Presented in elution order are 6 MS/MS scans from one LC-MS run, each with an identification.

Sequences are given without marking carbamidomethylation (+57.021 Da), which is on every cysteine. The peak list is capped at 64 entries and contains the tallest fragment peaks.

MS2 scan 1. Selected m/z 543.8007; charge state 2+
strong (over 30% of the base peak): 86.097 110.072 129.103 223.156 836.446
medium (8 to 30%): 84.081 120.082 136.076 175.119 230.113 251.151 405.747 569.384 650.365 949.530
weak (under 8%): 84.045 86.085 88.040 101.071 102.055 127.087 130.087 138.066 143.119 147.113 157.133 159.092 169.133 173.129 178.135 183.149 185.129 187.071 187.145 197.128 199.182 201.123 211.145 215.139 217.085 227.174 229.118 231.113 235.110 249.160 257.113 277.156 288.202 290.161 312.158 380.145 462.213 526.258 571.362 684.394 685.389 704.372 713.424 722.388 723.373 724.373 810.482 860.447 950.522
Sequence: HIWFQLSR
Chance of being right: 90%
Also possible: none
Theoretical neutral mass: 1085.5770 Da
Backbone bonds with an ion: 4 of 7
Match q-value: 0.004
From protein: Amino acid transporter heavy chain SLC3A1 (SLC3A1, Q07837)
Residues whose order the peaks leave open: F4-S7
Assignments: y1 175.119 | y5 650.365 | y6 836.446 | y7 949.530 | b2 251.151 | a2 223.156 | internal LS-CO 173.129 | internal LS 201.123 | internal WFQ 462.213 | immonium Q-NH3 84.045 | immonium L/I 86.097 | immonium Q 101.071 | immonium H 110.072 | immonium F 120.082 | immonium W 159.092

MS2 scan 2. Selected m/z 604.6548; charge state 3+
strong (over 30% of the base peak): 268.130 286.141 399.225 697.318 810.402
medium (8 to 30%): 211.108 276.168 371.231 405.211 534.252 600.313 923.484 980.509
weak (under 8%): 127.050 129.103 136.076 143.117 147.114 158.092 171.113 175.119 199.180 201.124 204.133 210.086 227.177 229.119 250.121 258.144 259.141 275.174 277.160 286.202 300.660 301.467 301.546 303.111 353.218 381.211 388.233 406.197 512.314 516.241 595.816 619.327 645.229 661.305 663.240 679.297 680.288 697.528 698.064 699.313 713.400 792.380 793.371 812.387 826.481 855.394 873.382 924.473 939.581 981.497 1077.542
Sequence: CAAEGSSPLLLLPDNVR
Chance of being right: 90%
Also possible: none
Theoretical neutral mass: 1810.9247 Da
Backbone bonds with an ion: 8 of 16
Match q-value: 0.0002
From protein: Low-density lipoprotein receptor-related protein 2 (LRP2, P98164)
Residues whose order the peaks leave open: C1-A3, E4-S7, P8-L9, P13-D14, N15-V16
Assignments: y1 175.119 | y3 388.233 | y5 600.313 | y5^2 300.660 | y6 713.400 | y7 826.481 | b3 303.111 | b7 663.240 | b9 873.382 | y1-NH3 158.092 | b7-H2O 645.229

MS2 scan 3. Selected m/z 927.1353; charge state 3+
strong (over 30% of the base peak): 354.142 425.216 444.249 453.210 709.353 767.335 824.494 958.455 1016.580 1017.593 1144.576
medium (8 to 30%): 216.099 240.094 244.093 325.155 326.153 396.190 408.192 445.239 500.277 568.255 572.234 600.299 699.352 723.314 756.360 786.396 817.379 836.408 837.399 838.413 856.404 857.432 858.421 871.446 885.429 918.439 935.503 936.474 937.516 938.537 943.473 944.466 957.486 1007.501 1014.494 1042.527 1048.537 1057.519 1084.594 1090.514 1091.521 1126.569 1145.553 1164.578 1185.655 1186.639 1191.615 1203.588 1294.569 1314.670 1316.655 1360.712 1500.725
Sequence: (-17.03)-QQNVDQAVATLQGEGLSVTGTVCHVGK
Chance of being right: 99%
Also possible: none
Theoretical neutral mass: 2778.3607 Da
Backbone bonds with an ion: 13 of 26
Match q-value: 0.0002
Residues whose order the peaks leave open: Q1-Q2, D5-Q6, A9-T10, L11-Q12, G13-E14, G15-L16, S17-T19, G20-T21, C23-K27
Assignments: y5 600.299 | y6 699.352 | y8 857.432 | y11 1144.576 | y13 1314.670 | y15 1500.725 | y17^2 871.446 | y19^2 957.486 | y21^2 1042.527 | b2 240.094 | b3 354.142 | b4 453.210 | b7 767.335 | y11-H2O 1126.569 | a4 425.216 | internal GEG 244.093

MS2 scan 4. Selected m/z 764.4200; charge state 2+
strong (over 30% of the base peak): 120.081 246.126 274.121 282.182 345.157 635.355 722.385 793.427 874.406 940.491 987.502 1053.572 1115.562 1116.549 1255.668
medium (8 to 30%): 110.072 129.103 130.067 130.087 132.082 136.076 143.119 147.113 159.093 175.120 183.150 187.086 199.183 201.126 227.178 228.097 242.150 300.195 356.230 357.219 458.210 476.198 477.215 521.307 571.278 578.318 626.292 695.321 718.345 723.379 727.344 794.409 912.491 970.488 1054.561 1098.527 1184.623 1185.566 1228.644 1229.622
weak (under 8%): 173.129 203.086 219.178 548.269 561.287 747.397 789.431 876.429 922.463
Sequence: VSIIQLFTNSSYR
Chance of being right: 99%
Also possible: none
Theoretical neutral mass: 1526.8093 Da
Backbone bonds with an ion: 7 of 12
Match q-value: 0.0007
From protein: Solute carrier family 2, facilitated glucose transporter member 2 (SLC2A2, P11168)
Residues whose order the peaks leave open: V1-I3, N9-Y12
Assignments: y1 175.120 | y5 626.292 | y6 727.344 | y7 874.406 | y8 987.502 | y9 1115.562 | y10 1228.644 | b3 300.195 | y8-NH3 970.488 | y9-NH3 1098.527 | b3-H2O 282.182 | immonium F 120.081 | immonium Y 136.076
Probably mixed in: SWAMLFASGGFQVK/2 at m/z 764.89, with y1 147.113 | b2 274.121 | b3 345.157 | b4 476.198 | y6 635.355 | y7 722.385 | y8 793.427 | y11 1184.623 | y12 1255.668

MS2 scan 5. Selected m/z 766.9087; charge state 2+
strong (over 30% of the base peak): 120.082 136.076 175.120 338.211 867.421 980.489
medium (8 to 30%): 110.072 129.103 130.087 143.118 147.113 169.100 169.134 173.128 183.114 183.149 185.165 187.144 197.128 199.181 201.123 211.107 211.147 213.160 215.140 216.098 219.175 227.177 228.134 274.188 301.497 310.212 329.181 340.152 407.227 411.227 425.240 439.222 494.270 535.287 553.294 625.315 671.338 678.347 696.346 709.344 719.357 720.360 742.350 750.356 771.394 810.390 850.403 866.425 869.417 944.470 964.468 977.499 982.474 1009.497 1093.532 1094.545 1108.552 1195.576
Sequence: (-17.03)-QLISQIGNAMGYVR
Chance of being right: 99%
Also possible: none
Theoretical neutral mass: 1531.7817 Da
Backbone bonds with an ion: 10 of 13
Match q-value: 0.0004
From protein: WASH complex subunit 4 (WASHC4, Q2M389)
Residues whose order the peaks leave open: Q1-I3, G11-Y12
Assignments: y1 175.120 | y2 274.188 | y4 494.270 | y5 625.315 | y6 696.346 | y7 810.390 | y8 867.421 | y9 980.489 | y10 1108.552 | y11 1195.576 | b3 338.211 | b4 425.240 | b5 553.294 | y8-NH3 850.403 | b4-H2O 407.227 | b5-H2O 535.287 | a2 197.128 | a3 310.212 | internal IS-CO 173.128 | internal IS-H2O 183.114 | internal LI-CO 199.181 | internal IS 201.123 | internal SQ 216.098 | internal LI 227.177 | internal ISQ 329.181 | immonium Y 136.076

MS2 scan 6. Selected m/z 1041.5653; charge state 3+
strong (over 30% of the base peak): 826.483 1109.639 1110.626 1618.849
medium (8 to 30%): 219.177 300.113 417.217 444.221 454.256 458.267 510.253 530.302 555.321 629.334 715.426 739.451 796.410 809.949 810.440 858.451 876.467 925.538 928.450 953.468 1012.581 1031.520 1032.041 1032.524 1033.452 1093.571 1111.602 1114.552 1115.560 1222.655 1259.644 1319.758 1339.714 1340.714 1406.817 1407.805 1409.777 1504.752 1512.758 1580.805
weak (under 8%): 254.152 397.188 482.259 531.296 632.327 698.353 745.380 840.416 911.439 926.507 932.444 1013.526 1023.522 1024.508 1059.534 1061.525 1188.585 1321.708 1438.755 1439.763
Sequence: GLTTVFSGIGQPAFQPDSPLPSVSPALSPVR
Chance of being right: 90%
Also possible: none
Theoretical neutral mass: 3121.6448 Da
Backbone bonds with an ion: 10 of 30
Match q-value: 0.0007
From protein: Espin (ESPN, B1AK53)
Residues whose order the peaks leave open: G1-I9, G10-Q15, P16-D17, P19-L20, P25-L27, S28-R31
Assignments: y4 458.267 | y7 739.451 | y8 826.483 | y9 925.538 | y10 1012.581 | y11 1109.639 | y11^2 555.321 | y13 1319.758 | y14 1406.817 | y16 1618.849 | y16^2 809.949 | b9 876.467 | b15 1504.752 | y22-NH3^2 1115.560 | b3-H2O 254.152 | b8-H2O 745.380 | internal PDSPL 510.253

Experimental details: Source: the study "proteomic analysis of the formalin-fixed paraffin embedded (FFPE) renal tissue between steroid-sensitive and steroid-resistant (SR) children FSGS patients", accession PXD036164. The sample was taken from Homo sapiens. Pediatric focal segmental glomerulosclerosis patients were compared by steroid response to find proteins and pathways linked to steroid resistance. Formalin-fixed paraffin-embedded renal biopsies from steroid-sensitive and steroid-resistant patients were profiled by label-free LC-MS/MS proteomics. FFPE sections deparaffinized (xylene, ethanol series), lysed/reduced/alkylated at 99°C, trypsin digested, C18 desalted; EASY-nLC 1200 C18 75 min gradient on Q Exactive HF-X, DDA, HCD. Cleavage enzyme: trypsin. Acquired with HCD fragmentation.